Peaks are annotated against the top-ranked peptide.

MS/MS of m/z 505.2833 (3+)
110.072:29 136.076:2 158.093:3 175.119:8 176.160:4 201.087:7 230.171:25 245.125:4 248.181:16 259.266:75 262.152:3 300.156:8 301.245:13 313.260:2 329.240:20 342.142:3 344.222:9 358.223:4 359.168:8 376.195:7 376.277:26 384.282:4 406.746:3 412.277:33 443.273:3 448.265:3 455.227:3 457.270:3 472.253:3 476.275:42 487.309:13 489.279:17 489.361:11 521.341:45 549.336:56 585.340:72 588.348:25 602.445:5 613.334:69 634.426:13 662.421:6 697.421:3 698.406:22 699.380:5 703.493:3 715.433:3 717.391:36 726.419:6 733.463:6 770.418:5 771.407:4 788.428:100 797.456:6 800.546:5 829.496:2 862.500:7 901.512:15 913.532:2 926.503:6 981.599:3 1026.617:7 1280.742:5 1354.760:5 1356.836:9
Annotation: imm(H) = 110.072, y1-NH3 = 158.093, y1 = 175.119, internal AE = 201.087, whole tag = 230.171, y2-NH3 = 245.125, y2 = 262.152, internal AEV = 300.156, a1 = 301.245, b1 = 329.240, y3-NH3 = 359.168, y3 = 376.195, b2-CH4SO = 412.277, y4-NH3 = 472.253, b2 = 476.275, y4 = 489.279, b3-CH4SO = 549.336, a3 = 585.340, y5 = 588.348, b3 = 613.334, b4-CH4SO = 662.421, y6-H2O = 699.380, y6 = 717.391, b4 = 726.419, b5-CH4SO = 733.463, y7-H2O = 770.418, y7-NH3 = 771.407, y7 = 788.428, b5 = 797.456, b6-CH4SO = 862.500, y8 = 901.512, b6 = 926.503
Suggested sequence: (tmt)-VM(ox)HIAEVLNSR
ID confidence: confident
Modified residues: a TMT 6/10/11-plex tag on the N-terminus and oxidation on M2; Molecular formula: C62[13C]4H113N18[15N]O19S; Error: -0.3 ppm; Matched intensity: 68%; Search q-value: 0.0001; Organism: Bacillus subtilis
Likely interfering peptide: (tmt)-RVTEPTLLK(tmt) (3+), giving y1 = 376.277, y2 = 489.361, y3 = 602.445, y4 = 703.493, b4 = 715.433, y5 = 800.546, b6 = 913.532, b7 = 1026.617

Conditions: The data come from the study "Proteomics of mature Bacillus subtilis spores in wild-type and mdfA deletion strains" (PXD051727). The sample analysed here came from Bacillus subtilis PY79. Sample conditions: strain: PY79; material: mature spores; extract: high pH reversed-phase peptide fraction; fraction: 6. Peptides were produced with trypsin as the protease. The peptides were measured on Orbitrap Fusion.